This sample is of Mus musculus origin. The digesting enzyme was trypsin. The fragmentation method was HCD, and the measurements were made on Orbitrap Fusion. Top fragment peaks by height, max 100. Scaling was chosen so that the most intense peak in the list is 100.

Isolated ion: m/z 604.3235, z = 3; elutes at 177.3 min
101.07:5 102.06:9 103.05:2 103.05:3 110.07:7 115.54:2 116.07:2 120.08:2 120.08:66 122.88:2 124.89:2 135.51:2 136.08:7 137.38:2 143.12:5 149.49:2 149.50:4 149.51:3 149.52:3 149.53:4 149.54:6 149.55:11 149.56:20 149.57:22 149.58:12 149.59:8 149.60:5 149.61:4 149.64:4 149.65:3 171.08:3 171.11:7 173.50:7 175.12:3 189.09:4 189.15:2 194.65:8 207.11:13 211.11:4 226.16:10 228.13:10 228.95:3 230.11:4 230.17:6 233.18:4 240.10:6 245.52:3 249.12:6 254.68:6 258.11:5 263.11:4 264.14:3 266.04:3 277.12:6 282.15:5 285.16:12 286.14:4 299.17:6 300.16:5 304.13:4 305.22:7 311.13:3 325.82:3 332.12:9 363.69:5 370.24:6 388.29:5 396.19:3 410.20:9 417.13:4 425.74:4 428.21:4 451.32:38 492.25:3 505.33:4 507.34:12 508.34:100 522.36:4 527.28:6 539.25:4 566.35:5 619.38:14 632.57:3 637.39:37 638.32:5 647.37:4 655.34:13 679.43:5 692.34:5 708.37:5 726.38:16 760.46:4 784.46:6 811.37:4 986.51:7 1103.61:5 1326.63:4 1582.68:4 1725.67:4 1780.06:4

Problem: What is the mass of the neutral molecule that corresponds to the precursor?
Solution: (m/z − 1.00728) × 3 = 1809.949 Da.

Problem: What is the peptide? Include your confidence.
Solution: VQGLEQAVDSFEGK(+304.21), probability 99%

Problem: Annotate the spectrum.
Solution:
y1+	451.32
y1++	226.16
y2+	508.34
y2++	254.68
y3+	637.39
y4+	784.46
y6+	986.51
b2+	228.13
b3+	285.16
b5+	527.28
b6+	655.34
b7+	726.38
y3-H2O+	619.38
b2-NH3+	211.11
b6-NH3+	638.32
b7-H2O+	708.37
internal GL-CO	143.12
internal GL	171.11
internal EQ-CO	230.11
internal EQ-H2O	240.10
internal FE-CO	249.12
internal EQ	258.11
internal FE	277.12
internal GLE-H2O	282.15
internal AVD	286.14
internal QGL	299.17
internal GLE	300.16
internal QGLE	428.21
imm Q	101.07
imm E	102.06
imm F	120.08
whole tag	305.22

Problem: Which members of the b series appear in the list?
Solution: b2, b3, b5, b6 and b7.

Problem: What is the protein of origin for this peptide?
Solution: BAG family molecular chaperone regulator 3 (Bag3, Q9JLV1), residues 437 to 450.

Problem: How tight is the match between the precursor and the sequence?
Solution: Against the calculated m/z of 604.3217, the error is +2.9 ppm.